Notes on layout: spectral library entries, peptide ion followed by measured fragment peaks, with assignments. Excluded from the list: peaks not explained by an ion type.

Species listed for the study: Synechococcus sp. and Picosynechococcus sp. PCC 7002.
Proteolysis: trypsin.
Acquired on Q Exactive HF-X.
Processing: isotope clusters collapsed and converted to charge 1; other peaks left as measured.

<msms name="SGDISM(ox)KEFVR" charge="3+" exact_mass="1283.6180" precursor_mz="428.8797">
<mz>257.161 260.086 274.186 373.174 421.255 456.736 481.277 513.276 532.292 550.299 599.302 678.391 761.428 848.462 912.447 1133.595</mz>
<h>10 33 10 6 39 12 8 11 11 64 8 65 28 100 16 21</h>
<label>"y2-NH3" "b3" "y2" "b4" "y3" "y7++" "y8-CH4SO++" "y8++" "y4-H2O" "y4" "y10++" "y5" "y6-CH4SO" "y7-CH4SO" "y7" "y10-CH4SO"</label>
</msms>
Confidence: secure, 98%